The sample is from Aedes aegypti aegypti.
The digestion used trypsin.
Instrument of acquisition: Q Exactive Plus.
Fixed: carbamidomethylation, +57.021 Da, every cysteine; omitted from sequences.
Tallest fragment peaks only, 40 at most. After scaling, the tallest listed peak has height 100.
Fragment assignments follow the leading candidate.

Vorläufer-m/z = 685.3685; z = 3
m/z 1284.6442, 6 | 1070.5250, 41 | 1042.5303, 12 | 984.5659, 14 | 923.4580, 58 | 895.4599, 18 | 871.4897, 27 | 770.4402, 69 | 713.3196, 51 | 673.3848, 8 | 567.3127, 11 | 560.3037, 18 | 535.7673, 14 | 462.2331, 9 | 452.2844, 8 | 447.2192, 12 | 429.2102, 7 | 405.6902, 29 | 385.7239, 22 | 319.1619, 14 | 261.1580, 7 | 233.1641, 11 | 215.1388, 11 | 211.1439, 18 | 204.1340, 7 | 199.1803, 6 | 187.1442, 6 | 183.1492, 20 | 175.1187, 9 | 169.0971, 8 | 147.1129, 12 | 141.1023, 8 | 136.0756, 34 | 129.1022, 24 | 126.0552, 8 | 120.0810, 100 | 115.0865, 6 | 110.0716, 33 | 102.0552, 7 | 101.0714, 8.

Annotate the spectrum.
y1 +K: 147.1129
y2 +G: 204.1340
y3 +D: 319.1619
y4 +Q: 447.2192
y5 +L: 560.3037
y6 +L: 673.3848
y7 +P: 770.4402
y7^2: 385.7239
y8 +T: 871.4897
y9 +L: 984.5659
b7: 713.3196
b8^2 +P: 405.6902
b9 +L: 923.4580
b9^2: 462.2331
b10 +F: 1070.5250
b10^2: 535.7673
y1-H2O: 129.1022
y4-H2O: 429.2102
a9: 895.4599
a10: 1042.5303
internal PL-CO: 183.1492
internal LT-CO: 187.1442
internal PL: 211.1439
internal LT: 215.1388
internal LF-CO: 233.1641
internal LF: 261.1580
internal PLLQ: 452.2844
internal PLLQD: 567.3127
imm Q: 101.0714
imm E: 102.0552
imm F: 120.0810

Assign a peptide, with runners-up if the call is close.
#1 RPGESGEPLFLTPLLQDGK, probability 0.99

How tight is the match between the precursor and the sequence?
The error is -0.4 ppm relative to the theoretical m/z of 685.3687.